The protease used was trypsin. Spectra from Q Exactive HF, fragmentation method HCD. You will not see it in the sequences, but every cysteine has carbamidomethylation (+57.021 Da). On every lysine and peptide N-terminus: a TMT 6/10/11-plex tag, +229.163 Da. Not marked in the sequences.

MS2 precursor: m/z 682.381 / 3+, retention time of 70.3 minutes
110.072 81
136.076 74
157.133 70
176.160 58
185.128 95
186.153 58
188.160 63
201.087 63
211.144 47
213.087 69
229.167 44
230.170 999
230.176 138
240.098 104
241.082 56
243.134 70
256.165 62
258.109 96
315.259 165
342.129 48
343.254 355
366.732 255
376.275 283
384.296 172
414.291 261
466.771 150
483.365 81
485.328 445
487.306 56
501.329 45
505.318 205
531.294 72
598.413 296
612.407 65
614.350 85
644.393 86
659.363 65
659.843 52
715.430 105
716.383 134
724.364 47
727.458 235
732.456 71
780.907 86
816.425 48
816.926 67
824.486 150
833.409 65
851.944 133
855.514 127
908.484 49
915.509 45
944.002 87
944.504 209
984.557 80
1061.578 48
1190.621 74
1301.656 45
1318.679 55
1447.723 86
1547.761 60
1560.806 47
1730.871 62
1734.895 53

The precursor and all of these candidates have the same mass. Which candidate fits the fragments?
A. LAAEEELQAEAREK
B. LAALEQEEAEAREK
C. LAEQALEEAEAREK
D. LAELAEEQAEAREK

B (LAALEQEEAEAREK). A count of matched b and y ions gives 13 for A, 23 for B, 14 for C and 12 for D.

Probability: 99%
What each peak is:
  157.133 internal AL-CO
  185.128 internal AL
  201.087 internal EA
  230.170 whole tag
  240.098 internal EQ-H2O
  243.134 internal LE
  256.165 internal AAL
  258.109 internal EQ
  315.259 a1
  343.254 b1
  366.732 y4²⁺
  376.275 y1
  414.291 b2
  466.771 y6²⁺
  485.328 b3
  487.306 y2-H2O
  505.318 y2
  531.294 y7²⁺
  598.413 b4
  644.393 y3-NH3
  659.843 y9²⁺
  715.430 y4-NH3
  724.364 y10²⁺
  727.458 b5
  732.456 y4
  780.907 y11²⁺
  816.425 y12²⁺
  816.926 y12²⁺ isotope
  851.944 y13²⁺
  855.514 b6
  915.509 y6-NH3
  984.557 b7
  1061.578 y7
  1190.621 y8
  1301.656 y9-NH3
  1318.679 y9
  1447.723 y10
  1560.806 y11